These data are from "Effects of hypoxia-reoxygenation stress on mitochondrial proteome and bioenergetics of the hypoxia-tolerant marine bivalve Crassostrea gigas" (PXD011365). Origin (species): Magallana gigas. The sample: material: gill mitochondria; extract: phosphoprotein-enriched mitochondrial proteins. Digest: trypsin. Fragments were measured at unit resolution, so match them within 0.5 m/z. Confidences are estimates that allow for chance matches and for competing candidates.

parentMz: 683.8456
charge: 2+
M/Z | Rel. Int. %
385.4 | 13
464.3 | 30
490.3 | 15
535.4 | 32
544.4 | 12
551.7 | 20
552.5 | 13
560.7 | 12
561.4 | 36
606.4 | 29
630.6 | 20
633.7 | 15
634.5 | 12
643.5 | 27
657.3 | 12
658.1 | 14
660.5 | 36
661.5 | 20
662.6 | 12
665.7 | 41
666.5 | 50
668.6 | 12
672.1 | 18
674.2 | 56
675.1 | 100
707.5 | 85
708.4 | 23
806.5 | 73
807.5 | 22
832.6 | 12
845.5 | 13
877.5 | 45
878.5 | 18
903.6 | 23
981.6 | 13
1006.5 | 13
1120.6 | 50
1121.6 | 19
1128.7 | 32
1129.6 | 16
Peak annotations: {"464.3": "y4", "535.4": "y5", "606.4": "y6", "707.5": "y7", "806.5": "y8", "877.5": "y9", "1006.5": "y10", "1120.6": "y11", "490.3": "b4", "561.4": "b5", "660.5": "b6", "832.6": "b8", "903.6": "b9", "544.4": "b5-NH3", "643.5": "b6-NH3", "675.1": "parent-H2O²⁺", "661.5": "b6 isotope", "708.4": "y7 isotope", "807.5": "y8 isotope", "878.5": "y9 isotope", "1121.6": "y11 isotope"}
Top hit: VFNEAVTAATTDK
Probability correct: 0.99
Could also be: none
PTMs: none
Calculated monoisotopic mass: 1365.6776 Da
Error: -0.7 ppm
Share of listed intensity explained: 64%
Cleavages seen: 8 of 12
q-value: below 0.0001
Stretches of unproven order: V1-F2, T10-K13